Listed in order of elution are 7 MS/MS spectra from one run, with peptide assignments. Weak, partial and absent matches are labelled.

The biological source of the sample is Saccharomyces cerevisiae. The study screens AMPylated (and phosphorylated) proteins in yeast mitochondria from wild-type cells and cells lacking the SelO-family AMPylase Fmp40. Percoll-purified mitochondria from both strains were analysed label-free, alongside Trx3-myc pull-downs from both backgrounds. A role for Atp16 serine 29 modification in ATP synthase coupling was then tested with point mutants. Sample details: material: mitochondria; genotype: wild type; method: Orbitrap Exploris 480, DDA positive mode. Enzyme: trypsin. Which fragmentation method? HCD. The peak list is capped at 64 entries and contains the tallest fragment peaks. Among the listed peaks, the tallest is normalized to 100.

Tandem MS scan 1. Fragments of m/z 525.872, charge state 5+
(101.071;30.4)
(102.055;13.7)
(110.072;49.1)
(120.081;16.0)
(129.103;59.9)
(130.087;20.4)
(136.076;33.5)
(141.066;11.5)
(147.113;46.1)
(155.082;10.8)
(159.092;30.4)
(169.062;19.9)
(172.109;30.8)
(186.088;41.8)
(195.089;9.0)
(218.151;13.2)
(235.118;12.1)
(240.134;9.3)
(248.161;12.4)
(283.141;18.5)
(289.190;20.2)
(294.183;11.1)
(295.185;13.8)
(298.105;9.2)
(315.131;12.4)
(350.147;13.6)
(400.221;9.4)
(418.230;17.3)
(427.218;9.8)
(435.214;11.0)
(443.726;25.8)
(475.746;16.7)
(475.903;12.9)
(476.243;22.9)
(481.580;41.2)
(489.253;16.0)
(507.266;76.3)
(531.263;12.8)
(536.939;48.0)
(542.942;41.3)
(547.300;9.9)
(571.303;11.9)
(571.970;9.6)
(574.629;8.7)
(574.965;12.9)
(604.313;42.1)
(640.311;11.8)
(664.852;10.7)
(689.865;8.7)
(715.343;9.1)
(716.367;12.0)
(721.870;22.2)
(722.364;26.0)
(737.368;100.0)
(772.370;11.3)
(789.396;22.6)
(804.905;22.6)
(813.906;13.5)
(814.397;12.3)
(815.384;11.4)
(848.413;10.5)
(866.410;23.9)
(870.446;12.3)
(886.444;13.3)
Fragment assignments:
147.113  y1
218.151  y2
289.190  y3
418.230  y4
604.313  y5
789.396  y7
886.444  y8
443.726  y8^2
547.300  b9^2
721.870  b12^2
481.580  b12^3
813.906  b14^2
542.942  b14^3
870.446  b15^2
129.103  y1-H2O
130.087  y1-NH3
400.221  y4-H2O
715.343  y6-NH3
772.370  y7-NH3
435.214  y8-NH3^2
240.134  b2-H2O
489.253  b8-NH3^2
804.905  b14-H2O^2
283.141  internal PGQ
350.147  internal PHD
101.071  Q immonium
102.055  E immonium
110.072  H immonium
159.092  W immonium
Best candidate: KEKPM[Oxidation]LHNVPHDPSLPGQWEAAK
Posterior probability: 90%
Also possible: n/a
Calculated mass: 2624.3169 Da | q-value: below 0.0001 | Order not fixed by the main ion series: K1-V9, P10-D12, P13-S14, G17-Q18
Looks chimeric with: ANEPNFMTK, charge 2, m/z 526.25; its peaks: b2 186.088, y2 248.161, b3 315.131, y5 640.311, y6 737.368, y7 866.410

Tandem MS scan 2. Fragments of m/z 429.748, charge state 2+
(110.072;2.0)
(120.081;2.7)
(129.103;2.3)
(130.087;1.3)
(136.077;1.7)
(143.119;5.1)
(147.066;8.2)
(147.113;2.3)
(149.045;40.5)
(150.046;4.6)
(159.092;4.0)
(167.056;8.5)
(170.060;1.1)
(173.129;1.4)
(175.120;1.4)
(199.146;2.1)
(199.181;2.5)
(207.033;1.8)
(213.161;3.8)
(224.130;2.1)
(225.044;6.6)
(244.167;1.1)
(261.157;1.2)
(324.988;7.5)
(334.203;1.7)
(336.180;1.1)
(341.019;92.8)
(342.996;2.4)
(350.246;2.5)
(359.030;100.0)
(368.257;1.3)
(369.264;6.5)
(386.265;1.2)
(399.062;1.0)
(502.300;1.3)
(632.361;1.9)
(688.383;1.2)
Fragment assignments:
147.113  y1
261.157  y2
502.300  y4
688.383  y5
129.103  y1-H2O
130.087  y1-NH3
336.180  y5-NH3^2
143.119  a2
159.092  W immonium
Best candidate: GLWIQNK
Posterior probability: 90%
Also possible: n/a
Calculated mass: 857.4759 Da | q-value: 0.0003 | Order not fixed by the main ion series: G1-L2, I4-Q5

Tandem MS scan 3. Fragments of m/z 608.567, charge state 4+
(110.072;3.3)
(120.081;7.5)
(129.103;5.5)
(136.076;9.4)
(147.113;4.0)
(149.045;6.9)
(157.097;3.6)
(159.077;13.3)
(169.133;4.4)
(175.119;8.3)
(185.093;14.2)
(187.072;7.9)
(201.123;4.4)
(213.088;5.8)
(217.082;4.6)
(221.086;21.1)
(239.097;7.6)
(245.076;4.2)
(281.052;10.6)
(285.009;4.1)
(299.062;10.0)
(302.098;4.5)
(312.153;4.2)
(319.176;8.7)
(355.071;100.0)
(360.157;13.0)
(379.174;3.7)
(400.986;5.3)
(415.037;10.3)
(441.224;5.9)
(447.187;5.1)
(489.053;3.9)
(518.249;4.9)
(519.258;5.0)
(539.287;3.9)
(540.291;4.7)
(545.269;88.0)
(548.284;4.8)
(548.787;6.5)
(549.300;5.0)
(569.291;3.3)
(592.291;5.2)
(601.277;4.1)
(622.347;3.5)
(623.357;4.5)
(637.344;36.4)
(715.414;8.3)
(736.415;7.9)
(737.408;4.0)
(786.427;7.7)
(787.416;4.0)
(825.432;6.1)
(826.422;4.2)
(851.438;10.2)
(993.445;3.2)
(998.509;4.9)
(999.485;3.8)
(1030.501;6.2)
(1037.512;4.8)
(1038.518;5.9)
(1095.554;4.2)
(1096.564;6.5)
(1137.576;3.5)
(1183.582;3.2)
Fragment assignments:
175.119  y1
441.224  y3
540.291  y4
637.344  y5
319.176  y5^2
736.415  y6
851.438  y7
998.509  y8
1095.554  y9
548.284  y9^2
213.088  b2
312.153  b3
539.287  b5
1037.512  b10
519.258  b10^2
185.093  a2
360.157  internal PFD
447.187  internal SPFD
110.072  H immonium
120.081  F immonium
548.787  y9^2+i
1038.518  b10+i
Best candidate: DPVARPGQSEVISPFDVPVHER
Posterior probability: 99%
Also possible: n/a
Calculated mass: 2430.2292 Da | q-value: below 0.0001 | Order not fixed by the main ion series: D1-P2, A4-R5, P6-E10, V11-S13, H20-E21

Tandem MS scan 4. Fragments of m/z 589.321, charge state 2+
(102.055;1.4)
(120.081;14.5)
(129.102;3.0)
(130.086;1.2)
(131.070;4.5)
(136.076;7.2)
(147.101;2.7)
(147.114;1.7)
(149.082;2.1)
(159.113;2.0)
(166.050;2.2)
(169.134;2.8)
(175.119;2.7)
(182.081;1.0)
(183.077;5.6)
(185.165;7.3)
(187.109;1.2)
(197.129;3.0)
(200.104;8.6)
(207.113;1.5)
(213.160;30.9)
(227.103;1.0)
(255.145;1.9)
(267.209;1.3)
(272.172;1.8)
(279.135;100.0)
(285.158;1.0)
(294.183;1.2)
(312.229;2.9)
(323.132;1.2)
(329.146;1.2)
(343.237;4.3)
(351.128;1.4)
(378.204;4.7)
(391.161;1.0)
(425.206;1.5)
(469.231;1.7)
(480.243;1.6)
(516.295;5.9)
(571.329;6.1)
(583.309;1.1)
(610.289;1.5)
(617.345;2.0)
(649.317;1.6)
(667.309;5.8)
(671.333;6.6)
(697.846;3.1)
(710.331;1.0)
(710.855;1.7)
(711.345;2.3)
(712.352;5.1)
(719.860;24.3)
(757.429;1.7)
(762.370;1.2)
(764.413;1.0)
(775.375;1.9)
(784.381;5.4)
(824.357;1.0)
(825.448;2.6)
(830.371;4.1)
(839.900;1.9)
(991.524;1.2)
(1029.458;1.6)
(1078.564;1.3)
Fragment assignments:
147.114  y1
343.237  y3
571.329  y5
757.429  y7
991.524  y9
1078.564  y10
187.109  b2
129.102  y1-H2O
130.086  y1-NH3
159.113  a2
120.081  F immonium
Best candidate: VSSFSVPMPVK
Posterior probability: 90%
Also possible: n/a
Calculated mass: 1176.6213 Da | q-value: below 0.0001 | Order not fixed by the main ion series: S3-F4, S5-V6, P7-M8, P9-V10

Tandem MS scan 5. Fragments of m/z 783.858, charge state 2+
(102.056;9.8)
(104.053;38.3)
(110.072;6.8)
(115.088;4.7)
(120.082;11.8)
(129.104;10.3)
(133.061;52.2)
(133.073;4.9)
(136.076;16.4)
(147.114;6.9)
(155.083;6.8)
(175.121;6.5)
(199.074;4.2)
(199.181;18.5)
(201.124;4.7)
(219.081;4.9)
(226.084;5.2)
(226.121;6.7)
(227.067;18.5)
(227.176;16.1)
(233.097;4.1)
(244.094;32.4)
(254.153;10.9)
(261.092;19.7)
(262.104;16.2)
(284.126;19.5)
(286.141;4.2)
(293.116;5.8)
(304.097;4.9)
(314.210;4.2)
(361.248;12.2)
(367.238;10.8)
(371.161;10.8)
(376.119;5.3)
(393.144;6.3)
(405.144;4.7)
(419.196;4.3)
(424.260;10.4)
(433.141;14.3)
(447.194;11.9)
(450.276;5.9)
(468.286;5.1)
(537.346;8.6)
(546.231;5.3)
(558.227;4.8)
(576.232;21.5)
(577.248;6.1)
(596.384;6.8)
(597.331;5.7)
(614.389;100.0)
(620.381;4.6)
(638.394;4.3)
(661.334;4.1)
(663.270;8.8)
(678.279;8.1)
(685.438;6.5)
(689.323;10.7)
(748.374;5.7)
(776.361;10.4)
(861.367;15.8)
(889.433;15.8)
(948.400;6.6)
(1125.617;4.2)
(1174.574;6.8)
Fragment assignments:
133.061  y1
262.104  y2
393.144  y3
678.279  y6
227.176  b2
314.210  b3
468.286  b5
597.331  b6
889.433  b8
1174.574  b11
244.094  y2-H2O
376.119  y3-NH3
450.276  b5-H2O
199.181  a2
284.126  internal PGE
286.141  internal IGD
304.097  internal GDM
371.161  internal SPGE
433.141  internal GDME
576.232  internal PGEYE
102.056  E immonium
104.053  M immonium
136.076  Y immonium
Best candidate: LISPGEYEIGDMEN
Posterior probability: 99%
Also possible: n/a
Calculated mass: 1565.6919 Da | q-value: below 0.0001 | Order not fixed by the main ion series: P4-G5, Y7-E8, I9-D11

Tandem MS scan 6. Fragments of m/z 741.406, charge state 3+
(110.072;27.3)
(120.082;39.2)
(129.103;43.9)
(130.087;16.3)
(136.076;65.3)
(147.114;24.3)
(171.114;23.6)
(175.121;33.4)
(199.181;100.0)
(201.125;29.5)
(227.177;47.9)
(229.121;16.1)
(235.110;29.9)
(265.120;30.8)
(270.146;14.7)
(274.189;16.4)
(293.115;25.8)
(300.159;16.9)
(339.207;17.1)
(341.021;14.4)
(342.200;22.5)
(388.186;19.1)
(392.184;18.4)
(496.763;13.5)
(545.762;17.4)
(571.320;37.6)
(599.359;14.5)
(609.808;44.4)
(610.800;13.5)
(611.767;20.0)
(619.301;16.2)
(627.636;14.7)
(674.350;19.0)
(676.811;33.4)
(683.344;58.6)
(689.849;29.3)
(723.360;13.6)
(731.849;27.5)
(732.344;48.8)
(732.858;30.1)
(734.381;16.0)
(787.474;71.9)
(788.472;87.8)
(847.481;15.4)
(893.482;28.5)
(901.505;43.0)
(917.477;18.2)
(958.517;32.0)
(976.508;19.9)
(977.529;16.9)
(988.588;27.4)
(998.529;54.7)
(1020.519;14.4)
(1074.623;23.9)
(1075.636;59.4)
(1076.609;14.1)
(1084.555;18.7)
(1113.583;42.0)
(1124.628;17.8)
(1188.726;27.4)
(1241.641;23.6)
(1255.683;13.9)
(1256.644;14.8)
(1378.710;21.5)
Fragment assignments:
175.121  y1
571.320  y5
734.381  y6
847.481  y7
976.508  y8
1113.583  y9
1241.641  y10
1378.710  y11
689.849  y11^2
998.529  y16^2
227.177  b2
229.121  y4-NH3^2
958.517  y8-H2O
199.181  a2
300.159  internal EVA
392.184  internal LYD
110.072  H immonium
136.076  Y immonium
Best candidate: LLYDIILHQHELYPEVAR
Posterior probability: 99%
Also possible: n/a
Calculated mass: 2221.1895 Da | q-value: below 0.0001 | Order not fixed by the main ion series: Y3-L7, P14-A17

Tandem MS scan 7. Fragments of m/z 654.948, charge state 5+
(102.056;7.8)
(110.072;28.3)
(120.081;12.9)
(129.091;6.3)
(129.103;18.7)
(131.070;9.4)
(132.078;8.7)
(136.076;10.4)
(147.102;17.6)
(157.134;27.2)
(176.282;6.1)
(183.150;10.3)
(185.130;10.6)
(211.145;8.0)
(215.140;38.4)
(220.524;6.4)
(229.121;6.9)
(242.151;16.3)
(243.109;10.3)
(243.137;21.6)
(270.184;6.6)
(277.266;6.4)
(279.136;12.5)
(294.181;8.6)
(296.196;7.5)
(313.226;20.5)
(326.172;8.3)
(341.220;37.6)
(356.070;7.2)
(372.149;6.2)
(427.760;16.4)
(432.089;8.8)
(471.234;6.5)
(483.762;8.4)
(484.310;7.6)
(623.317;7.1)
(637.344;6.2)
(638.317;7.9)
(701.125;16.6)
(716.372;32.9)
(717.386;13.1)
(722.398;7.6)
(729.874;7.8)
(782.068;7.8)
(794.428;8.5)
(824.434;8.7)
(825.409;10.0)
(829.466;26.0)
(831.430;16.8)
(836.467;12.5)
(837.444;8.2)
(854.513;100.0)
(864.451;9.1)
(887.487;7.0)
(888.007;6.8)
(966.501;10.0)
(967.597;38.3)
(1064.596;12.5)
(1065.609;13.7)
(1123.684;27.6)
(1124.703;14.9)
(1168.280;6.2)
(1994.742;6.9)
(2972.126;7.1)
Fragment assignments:
716.372  y7
829.466  y8
966.501  y9
483.762  y9^2
782.068  y21^3
243.137  b2
1064.596  b9
215.140  a2
242.151  internal LGA
326.172  internal IDP
471.234  internal YHLG
102.056  E immonium
110.072  H immonium
120.081  F immonium
136.076  Y immonium
Best candidate: LEIDPLVFHDVNHGELTVIYHLGAELGNR
Posterior probability: 60%
Also possible: n/a